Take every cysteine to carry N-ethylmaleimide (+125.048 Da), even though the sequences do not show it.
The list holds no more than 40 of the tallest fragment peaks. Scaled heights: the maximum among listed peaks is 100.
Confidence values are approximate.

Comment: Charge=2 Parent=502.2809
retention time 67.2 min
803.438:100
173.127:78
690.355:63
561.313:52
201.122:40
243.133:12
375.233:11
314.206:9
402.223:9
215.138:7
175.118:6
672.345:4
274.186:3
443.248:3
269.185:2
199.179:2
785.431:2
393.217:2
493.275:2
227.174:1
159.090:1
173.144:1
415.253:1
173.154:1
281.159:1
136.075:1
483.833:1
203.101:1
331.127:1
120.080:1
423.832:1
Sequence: SLLEWTVR
Chance of being right: 99%
Modifications: none | Molecular formula: C46H74N12O13 | Calculated mass: 1002.5498 Da | Precursor mass error: -2.6 ppm | Intensity explained: 97% | Bond coverage: 6 of 7 | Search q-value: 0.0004 | Order not fixed by the main ion series: S1-L2
Peak identities:
803.438:100 y6
173.127:78 a2
690.355:63 y5
561.313:52 y4
201.122:40 b2
243.133:12 internal-LE
375.233:11 y3
314.206:9 b3
402.223:9 y6²⁺
215.138:7 internal-LE-CO
175.118:6 y1
672.345:4 y5-H2O
274.186:3 y2
443.248:3 b4
269.185:2 unassigned
199.179:2 internal-LL-CO
785.431:2 y6-H2O
393.217:2 y6-H2O²⁺
493.275:2 prec-H2O²⁺
227.174:1 internal-LL
159.090:1 immonium W
173.144:1 unassigned
415.253:1 a4
173.154:1 unassigned
281.159:1 y4²⁺
136.075:1 unassigned
483.833:1 unassigned
203.101:1 unassigned
331.127:1 unassigned
120.080:1 unassigned
423.832:1 unassigned

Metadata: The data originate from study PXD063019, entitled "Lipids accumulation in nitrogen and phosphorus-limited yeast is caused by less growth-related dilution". Organisms in this study: Yarrowia lipolytica and Rhodotorula toruloides. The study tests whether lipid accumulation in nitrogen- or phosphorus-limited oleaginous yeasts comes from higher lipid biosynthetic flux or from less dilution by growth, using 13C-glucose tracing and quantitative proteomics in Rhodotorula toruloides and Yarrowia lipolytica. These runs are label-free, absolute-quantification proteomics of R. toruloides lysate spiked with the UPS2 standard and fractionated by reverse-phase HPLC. Conditions of this sample: strain: IFO0880; material: cells; method: label-free data-dependent acquisition, Orbitrap Fusion Lumos. Proteins were digested with trypsin. Fragmentation mode: HCD.